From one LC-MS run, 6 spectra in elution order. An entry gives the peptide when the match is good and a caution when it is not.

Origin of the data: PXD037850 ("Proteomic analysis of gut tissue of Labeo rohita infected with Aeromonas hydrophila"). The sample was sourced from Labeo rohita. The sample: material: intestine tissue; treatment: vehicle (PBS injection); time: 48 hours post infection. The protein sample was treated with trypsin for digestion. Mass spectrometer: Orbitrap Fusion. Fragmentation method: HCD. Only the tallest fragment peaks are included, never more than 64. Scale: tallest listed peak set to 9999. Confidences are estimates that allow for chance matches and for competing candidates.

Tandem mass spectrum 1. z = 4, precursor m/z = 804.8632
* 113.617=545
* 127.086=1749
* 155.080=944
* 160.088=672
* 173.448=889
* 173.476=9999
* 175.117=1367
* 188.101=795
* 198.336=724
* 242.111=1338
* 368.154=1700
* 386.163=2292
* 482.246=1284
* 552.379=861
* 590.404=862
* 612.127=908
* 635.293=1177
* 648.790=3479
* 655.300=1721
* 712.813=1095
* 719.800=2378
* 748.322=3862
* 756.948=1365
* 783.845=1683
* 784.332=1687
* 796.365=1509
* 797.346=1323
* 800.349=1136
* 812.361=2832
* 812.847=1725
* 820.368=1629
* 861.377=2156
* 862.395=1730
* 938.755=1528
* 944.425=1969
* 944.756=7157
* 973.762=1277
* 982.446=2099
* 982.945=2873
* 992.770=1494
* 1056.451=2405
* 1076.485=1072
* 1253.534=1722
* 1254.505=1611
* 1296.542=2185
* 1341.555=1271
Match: GPSGSP(+15.99)GPDGNKGEP(+15.99)GAVGAAGAP(+15.99)GHQGAAGMP(+15.99)GER
Conf.: less likely
Runners-up: GPSGSP(+15.99)GPDGNKGEP(+15.99)GAVGAAGAP(+15.99)GHQGAAGM(+15.99)PGER [less likely]
The site of the modification is ambiguous.
Neutral mass: 3215.424 Da
Identified fragments for the first candidate:
* 113.617=545 (unknown)
* 127.086=1749 (a2)
* 155.080=944 (b2)
* 160.088=672 (unknown)
* 173.448=889 (unknown)
* 173.476=9999 (unknown)
* 175.117=1367 (y1)
* 188.101=795 (unknown)
* 198.336=724 (unknown)
* 242.111=1338 (b3)
* 368.154=1700 (b5-H2O)
* 386.163=2292 (b5)
* 482.246=1284 (unknown)
* 552.379=861 (unknown)
* 590.404=862 (unknown)
* 612.127=908 (unknown)
* 635.293=1177 (unknown)
* 648.790=3479 (y13(2+))
* 655.300=1721 (y22(3+))
* 712.813=1095 (y15(2+))
* 719.800=2378 (unknown)
* 748.322=3862 (y16(2+))
* 756.948=1365 (unknown)
* 783.845=1683 (y17(2+))
* 784.332=1687 (unknown)
* 796.365=1509 (unknown)
* 797.346=1323 (b18(2+))
* 800.349=1136 (prec-H2O(4+))
* 812.361=2832 (y18(2+))
* 812.847=1725 (unknown)
* 820.368=1629 (unknown)
* 861.377=2156 (y9)
* 862.395=1730 (unknown)
* 938.755=1528 (unknown)
* 944.425=1969 (y31(3+))
* 944.756=7157 (unknown)
* 973.762=1277 (unknown)
* 982.446=2099 (y22(2+))
* 982.945=2873 (y22(2+) M+1)
* 992.770=1494 (unknown)
* 1056.451=2405 (unknown)
* 1076.485=1072 (unknown)
* 1253.534=1722 (b14)
* 1254.505=1611 (unknown)
* 1296.542=2185 (unknown)
* 1341.555=1271 (unknown)

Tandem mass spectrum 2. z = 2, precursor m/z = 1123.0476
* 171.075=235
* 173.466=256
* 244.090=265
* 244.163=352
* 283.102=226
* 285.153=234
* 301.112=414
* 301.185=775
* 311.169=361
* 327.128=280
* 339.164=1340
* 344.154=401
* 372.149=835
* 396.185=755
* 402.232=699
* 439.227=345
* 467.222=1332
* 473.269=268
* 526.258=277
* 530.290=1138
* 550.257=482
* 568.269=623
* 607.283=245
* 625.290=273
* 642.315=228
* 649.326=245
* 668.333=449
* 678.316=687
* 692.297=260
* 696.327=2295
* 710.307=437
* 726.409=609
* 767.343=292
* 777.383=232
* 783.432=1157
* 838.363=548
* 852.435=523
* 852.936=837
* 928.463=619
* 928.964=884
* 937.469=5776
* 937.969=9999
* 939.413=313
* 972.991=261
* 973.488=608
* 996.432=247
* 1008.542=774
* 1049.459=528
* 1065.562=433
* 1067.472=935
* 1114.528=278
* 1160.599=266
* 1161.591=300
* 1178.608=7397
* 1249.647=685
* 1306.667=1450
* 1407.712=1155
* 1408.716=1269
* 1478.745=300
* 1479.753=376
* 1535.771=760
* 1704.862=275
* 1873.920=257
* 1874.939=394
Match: GDAGAP(+15.99)GPAGATGAP(+15.99)GPQGPVGATGPK
Conf.: more likely than not
Neutral mass: 2244.081 Da
Identified fragments:
* 171.075=235 (internal P(+15.99)G)
* 173.466=256 (unknown)
* 244.090=265 (b3)
* 244.163=352 (y2)
* 283.102=226 (b4-H2O)
* 285.153=234 (unknown)
* 301.112=414 (b4)
* 301.185=775 (y3)
* 311.169=361 (internal GPVG)
* 327.128=280 (unknown)
* 339.164=1340 (internal AP(+15.99)GP)
* 344.154=401 (a5)
* 372.149=835 (b5)
* 396.185=755 (internal P(+15.99)GPQ)
* 402.232=699 (y4)
* 439.227=345 (unknown)
* 467.222=1332 (internal P(+15.99)GPAGA)
* 473.269=268 (y5)
* 526.258=277 (unknown)
* 530.290=1138 (y6)
* 550.257=482 (internal P(+15.99)GPQGP)
* 568.269=623 (unknown)
* 607.283=245 (unknown)
* 625.290=273 (unknown)
* 642.315=228 (unknown)
* 649.326=245 (unknown)
* 668.333=449 (unknown)
* 678.316=687 (unknown)
* 692.297=260 (b9-H2O)
* 696.327=2295 (unknown)
* 710.307=437 (b9)
* 726.409=609 (y8)
* 767.343=292 (unknown)
* 777.383=232 (unknown)
* 783.432=1157 (y9)
* 838.363=548 (b11)
* 852.435=523 (y20(2+))
* 852.936=837 (y20(2+) M+1)
* 928.463=619 (y22-H2O(2+))
* 928.964=884 (y22-H2O(2+) M+1)
* 937.469=5776 (y22(2+))
* 937.969=9999 (y22(2+) M+1)
* 939.413=313 (b12)
* 972.991=261 (y23(2+))
* 973.488=608 (unknown)
* 996.432=247 (b13)
* 1008.542=774 (y11)
* 1049.459=528 (b14-H2O)
* 1065.562=433 (y12)
* 1067.472=935 (b14)
* 1114.528=278 (prec-NH3(2+))
* 1160.599=266 (y13-H2O)
* 1161.591=300 (y13-NH3)
* 1178.608=7397 (y13)
* 1249.647=685 (y14)
* 1306.667=1450 (y15)
* 1407.712=1155 (y16)
* 1408.716=1269 (y16 M+1)
* 1478.745=300 (y17)
* 1479.753=376 (y17 M+1)
* 1535.771=760 (y18)
* 1704.862=275 (unknown)
* 1873.920=257 (y22)
* 1874.939=394 (y22 M+1)

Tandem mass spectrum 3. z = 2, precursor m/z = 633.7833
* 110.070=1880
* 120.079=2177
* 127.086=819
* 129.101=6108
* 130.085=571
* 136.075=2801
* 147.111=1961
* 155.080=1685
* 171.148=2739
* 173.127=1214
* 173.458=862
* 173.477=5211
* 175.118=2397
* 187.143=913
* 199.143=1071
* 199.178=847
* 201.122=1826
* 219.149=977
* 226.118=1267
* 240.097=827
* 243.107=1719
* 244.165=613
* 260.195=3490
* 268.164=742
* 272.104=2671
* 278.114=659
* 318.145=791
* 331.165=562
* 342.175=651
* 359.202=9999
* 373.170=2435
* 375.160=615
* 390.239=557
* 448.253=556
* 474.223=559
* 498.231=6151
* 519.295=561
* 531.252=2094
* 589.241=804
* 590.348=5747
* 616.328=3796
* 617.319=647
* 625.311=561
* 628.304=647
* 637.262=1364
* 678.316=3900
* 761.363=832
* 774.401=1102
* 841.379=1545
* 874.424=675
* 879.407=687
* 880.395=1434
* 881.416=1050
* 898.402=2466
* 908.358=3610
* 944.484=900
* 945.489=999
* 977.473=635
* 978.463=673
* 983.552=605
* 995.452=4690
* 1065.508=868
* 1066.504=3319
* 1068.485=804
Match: C(+39.99)KPGYFGDPSR
Conf.: more likely than not
Neutral mass: 1265.552 Da
Identified fragments:
* 110.070=1880 (unknown)
* 120.079=2177 (F immonium)
* 127.086=819 (internal PG-CO)
* 129.101=6108 (unknown)
* 130.085=571 (unknown)
* 136.075=2801 (Y immonium)
* 147.111=1961 (unknown)
* 155.080=1685 (internal PG)
* 171.148=2739 (unknown)
* 173.127=1214 (unknown)
* 173.458=862 (unknown)
* 173.477=5211 (unknown)
* 175.118=2397 (y1)
* 187.143=913 (unknown)
* 199.143=1071 (unknown)
* 199.178=847 (unknown)
* 201.122=1826 (unknown)
* 219.149=977 (unknown)
* 226.118=1267 (unknown)
* 240.097=827 (unknown)
* 243.107=1719 (unknown)
* 244.165=613 (unknown)
* 260.195=3490 (unknown)
* 268.164=742 (unknown)
* 272.104=2671 (b2)
* 278.114=659 (unknown)
* 318.145=791 (internal PGY)
* 331.165=562 (unknown)
* 342.175=651 (y3-NH3)
* 359.202=9999 (y3)
* 373.170=2435 (unknown)
* 375.160=615 (unknown)
* 390.239=557 (unknown)
* 448.253=556 (unknown)
* 474.223=559 (y4)
* 498.231=6151 (y9(2+))
* 519.295=561 (unknown)
* 531.252=2094 (y5)
* 589.241=804 (b5)
* 590.348=5747 (unknown)
* 616.328=3796 (unknown)
* 617.319=647 (unknown)
* 625.311=561 (unknown)
* 628.304=647 (unknown)
* 637.262=1364 (internal PGYFGD)
* 678.316=3900 (y6)
* 761.363=832 (unknown)
* 774.401=1102 (unknown)
* 841.379=1545 (y7)
* 874.424=675 (unknown)
* 879.407=687 (unknown)
* 880.395=1434 (y8-H2O)
* 881.416=1050 (unknown)
* 898.402=2466 (y8)
* 908.358=3610 (b8)
* 944.484=900 (unknown)
* 945.489=999 (unknown)
* 977.473=635 (unknown)
* 978.463=673 (unknown)
* 983.552=605 (unknown)
* 995.452=4690 (y9)
* 1065.508=868 (unknown)
* 1066.504=3319 (unknown)
* 1068.485=804 (unknown)

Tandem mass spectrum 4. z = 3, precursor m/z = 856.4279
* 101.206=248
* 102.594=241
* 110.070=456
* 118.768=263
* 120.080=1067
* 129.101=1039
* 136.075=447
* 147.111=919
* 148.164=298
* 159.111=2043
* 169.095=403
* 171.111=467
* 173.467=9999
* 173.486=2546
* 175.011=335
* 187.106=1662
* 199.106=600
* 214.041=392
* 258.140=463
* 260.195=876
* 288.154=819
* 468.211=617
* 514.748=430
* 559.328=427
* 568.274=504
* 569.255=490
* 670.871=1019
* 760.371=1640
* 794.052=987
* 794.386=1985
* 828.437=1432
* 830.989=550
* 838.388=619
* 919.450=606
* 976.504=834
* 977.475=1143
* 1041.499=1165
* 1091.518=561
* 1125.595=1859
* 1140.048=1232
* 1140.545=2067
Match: SVTPTQDSSNISSHPSIPEVQDIK via the M+1 peak
Conf.: highly likely
Share of listed intensity explained: 45%; Bond coverage: 8 of 23; Neutral mass: 2566.262 Da (M+1 peak)
Identified fragments:
* 101.206=248 (unknown)
* 102.594=241 (unknown)
* 110.070=456 (H immonium)
* 118.768=263 (unknown)
* 120.080=1067 (unknown)
* 129.101=1039 (y1-H2O)
* 136.075=447 (unknown)
* 147.111=919 (y1)
* 148.164=298 (unknown)
* 159.111=2043 (a2)
* 169.095=403 (b2-H2O)
* 171.111=467 (unknown)
* 173.467=9999 (unknown)
* 173.486=2546 (unknown)
* 175.011=335 (unknown)
* 187.106=1662 (b2)
* 199.106=600 (unknown)
* 214.041=392 (unknown)
* 258.140=463 (unknown)
* 260.195=876 (y2)
* 288.154=819 (b3)
* 468.211=617 (unknown)
* 514.748=430 (unknown)
* 559.328=427 (unknown)
* 568.274=504 (unknown)
* 569.255=490 (unknown)
* 670.871=1019 (unknown)
* 760.371=1640 (y21(3+))
* 794.052=987 (y22(3+))
* 794.386=1985 (y22(3+) M+1)
* 828.437=1432 (y7)
* 830.989=550 (unknown)
* 838.388=619 (unknown)
* 919.450=606 (y17(2+))
* 976.504=834 (unknown)
* 977.475=1143 (unknown)
* 1041.499=1165 (unknown)
* 1091.518=561 (y20(2+))
* 1125.595=1859 (y10)
* 1140.048=1232 (y21(2+))
* 1140.545=2067 (y21(2+) M+1)

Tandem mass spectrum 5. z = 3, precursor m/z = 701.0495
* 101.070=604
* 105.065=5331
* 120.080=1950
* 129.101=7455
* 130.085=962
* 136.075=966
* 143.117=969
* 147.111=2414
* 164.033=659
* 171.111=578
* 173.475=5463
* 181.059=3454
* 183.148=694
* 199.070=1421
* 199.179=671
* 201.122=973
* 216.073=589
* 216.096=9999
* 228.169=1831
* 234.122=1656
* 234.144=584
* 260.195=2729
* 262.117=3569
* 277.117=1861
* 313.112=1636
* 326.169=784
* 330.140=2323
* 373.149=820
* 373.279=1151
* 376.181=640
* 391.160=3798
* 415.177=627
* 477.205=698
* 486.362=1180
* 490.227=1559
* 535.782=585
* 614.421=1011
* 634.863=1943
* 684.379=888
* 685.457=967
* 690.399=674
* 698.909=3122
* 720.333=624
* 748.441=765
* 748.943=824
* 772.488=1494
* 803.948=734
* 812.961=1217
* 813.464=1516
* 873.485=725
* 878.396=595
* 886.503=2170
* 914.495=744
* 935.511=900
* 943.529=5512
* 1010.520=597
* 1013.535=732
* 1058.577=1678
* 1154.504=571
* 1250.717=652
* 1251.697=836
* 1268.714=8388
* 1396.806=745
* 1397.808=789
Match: SQNFEVKPLN(+0.98)GNSAQLILK
Conf.: highly likely
Runners-up: SQNFEVKPLNGN(+0.98)SAQLILK [less likely]
The site of the modification is ambiguous.
Share of listed intensity explained: 69%; Bond coverage: 14 of 18; Neutral mass: 2100.127 Da
Identified fragments for the first candidate:
* 101.070=604 (Q immonium)
* 105.065=5331 (unknown)
* 120.080=1950 (F immonium)
* 129.101=7455 (y1-H2O)
* 130.085=962 (y1-NH3)
* 136.075=966 (unknown)
* 143.117=969 (unknown)
* 147.111=2414 (y1)
* 164.033=659 (unknown)
* 171.111=578 (unknown)
* 173.475=5463 (unknown)
* 181.059=3454 (unknown)
* 183.148=694 (unknown)
* 199.070=1421 (b2-NH3)
* 199.179=671 (unknown)
* 201.122=973 (unknown)
* 216.073=589 (unknown)
* 216.096=9999 (b2)
* 228.169=1831 (internal VK)
* 234.122=1656 (internal NF-CO)
* 234.144=584 (unknown)
* 260.195=2729 (y2)
* 262.117=3569 (internal NF)
* 277.117=1861 (internal FE)
* 313.112=1636 (b3-NH3)
* 326.169=784 (internal PLN(+0.98))
* 330.140=2323 (b3)
* 373.149=820 (internal NFE-H2O)
* 373.279=1151 (y3)
* 376.181=640 (internal FEV)
* 391.160=3798 (internal NFE)
* 415.177=627 (unknown)
* 477.205=698 (b4)
* 486.362=1180 (y4)
* 490.227=1559 (internal NFEV)
* 535.782=585 (unknown)
* 614.421=1011 (y5)
* 634.863=1943 (y12(2+))
* 684.379=888 (unknown)
* 685.457=967 (y6)
* 690.399=674 (y13-NH3(2+))
* 698.909=3122 (y13(2+))
* 720.333=624 (unknown)
* 748.441=765 (y14(2+))
* 748.943=824 (y14(2+) M+1)
* 772.488=1494 (y7)
* 803.948=734 (unknown)
* 812.961=1217 (y15(2+))
* 813.464=1516 (y15(2+) M+1)
* 873.485=725 (unknown)
* 878.396=595 (unknown)
* 886.503=2170 (y16(2+))
* 914.495=744 (unknown)
* 935.511=900 (unknown)
* 943.529=5512 (unknown)
* 1010.520=597 (unknown)
* 1013.535=732 (unknown)
* 1058.577=1678 (y10)
* 1154.504=571 (unknown)
* 1250.717=652 (unknown)
* 1251.697=836 (y12-NH3)
* 1268.714=8388 (y12)
* 1396.806=745 (y13)
* 1397.808=789 (y13 M+1)

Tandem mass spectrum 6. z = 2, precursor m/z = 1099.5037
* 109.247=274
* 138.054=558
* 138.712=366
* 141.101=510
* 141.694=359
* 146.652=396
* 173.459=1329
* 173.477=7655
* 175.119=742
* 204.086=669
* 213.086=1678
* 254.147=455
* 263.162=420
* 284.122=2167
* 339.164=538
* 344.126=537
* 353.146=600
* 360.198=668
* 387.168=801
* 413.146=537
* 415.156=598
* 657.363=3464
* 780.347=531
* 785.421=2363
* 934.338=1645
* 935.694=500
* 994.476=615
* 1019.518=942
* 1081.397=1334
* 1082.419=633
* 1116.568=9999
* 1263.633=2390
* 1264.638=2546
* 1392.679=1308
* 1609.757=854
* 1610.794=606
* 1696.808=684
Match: APDMSSSEEFPSFGAPVTNAR via the M+1 peak
Conf.: almost certain
Share of listed intensity explained: 64%; Bond coverage: 10 of 20; Neutral mass: 2196.993 Da (M+1 peak)
Identified fragments:
* 109.247=274 (unknown)
* 138.054=558 (unknown)
* 138.712=366 (unknown)
* 141.101=510 (a2)
* 141.694=359 (unknown)
* 146.652=396 (unknown)
* 173.459=1329 (unknown)
* 173.477=7655 (unknown)
* 175.119=742 (y1)
* 204.086=669 (unknown)
* 213.086=1678 (internal PD)
* 254.147=455 (unknown)
* 263.162=420 (unknown)
* 284.122=2167 (b3)
* 339.164=538 (unknown)
* 344.126=537 (internal PDM)
* 353.146=600 (unknown)
* 360.198=668 (y3)
* 387.168=801 (a4)
* 413.146=537 (unknown)
* 415.156=598 (b4)
* 657.363=3464 (y6)
* 780.347=531 (unknown)
* 785.421=2363 (y8)
* 934.338=1645 (b9)
* 935.694=500 (unknown)
* 994.476=615 (unknown)
* 1019.518=942 (y10)
* 1081.397=1334 (b10)
* 1082.419=633 (unknown)
* 1116.568=9999 (y11)
* 1263.633=2390 (y12)
* 1264.638=2546 (y12 M+1)
* 1392.679=1308 (y13)
* 1609.757=854 (unknown)
* 1610.794=606 (unknown)
* 1696.808=684 (unknown)